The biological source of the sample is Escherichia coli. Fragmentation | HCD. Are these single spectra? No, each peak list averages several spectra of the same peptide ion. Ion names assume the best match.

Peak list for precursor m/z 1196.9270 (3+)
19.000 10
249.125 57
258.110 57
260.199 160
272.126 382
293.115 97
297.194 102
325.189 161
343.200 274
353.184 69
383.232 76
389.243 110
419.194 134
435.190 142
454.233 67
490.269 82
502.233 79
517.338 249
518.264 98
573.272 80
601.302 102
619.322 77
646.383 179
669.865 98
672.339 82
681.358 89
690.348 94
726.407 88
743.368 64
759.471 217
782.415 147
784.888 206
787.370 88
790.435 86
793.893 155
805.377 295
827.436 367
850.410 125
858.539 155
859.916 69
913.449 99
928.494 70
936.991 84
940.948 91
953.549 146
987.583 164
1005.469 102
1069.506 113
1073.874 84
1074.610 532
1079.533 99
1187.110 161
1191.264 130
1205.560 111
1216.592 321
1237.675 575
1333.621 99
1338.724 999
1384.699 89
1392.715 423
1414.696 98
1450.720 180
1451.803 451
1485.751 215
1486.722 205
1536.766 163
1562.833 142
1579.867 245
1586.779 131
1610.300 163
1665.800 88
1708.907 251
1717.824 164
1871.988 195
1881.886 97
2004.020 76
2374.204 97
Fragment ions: y2 +LK (260.199), y3 +E (389.243), y4 +K (517.338), y5 +E (646.383), y6 +L (759.471), y7 +V (858.539), y8 +E (987.583), y9 +S (1074.610), y10 +Y (1237.675), y11 +T (1338.724), y11++ (669.865), y12 +L (1451.803), y12++ (726.407), y13 +Q (1579.867), y13++ (790.435), y14 +E (1708.907), y15 +Y (1871.988), y20++ (1187.110), y24++ (1392.715), b3 +VDG (272.126), b5 +VF (518.264), b7 +TA (690.348), b8 +D (805.377), b12 (1216.592), b14 +PT (1414.696), b15++ +A (743.368), b16 +T (1586.779), b16++ (793.893), b17 +M (1717.824), b18++ +Y (940.948), b19++ +E (1005.469), b20++ +Q (1069.506), y13-NH3 (1562.833), y18-NH3++ (1079.533), b4-H2O (353.184), b6-H2O (601.302), b7-H2O (672.339), b8-H2O (787.370), b16-H2O++ (784.888), b17-H2O++ (850.410), a5 (490.269), precursor-NH3+++ (1191.264), int(FT) (249.125), int(EQ) (258.110), int(YE) (293.115), int(PAK) (297.194), int(QLT-H2O) (325.189), int(QLT) (343.200), int(DGVF) (419.194), int(FTAD) (435.190), int(PTATM) (502.233)
Putative peptide: VDGVFTADPAKDPTATMYEQLTYSEVLEKELK
Confidence: 0.99
Modifications: none
Residues whose order the peaks leave open: V1-G3, V4-F5, T6-A7, P9-D12, P13-T14, L31-K32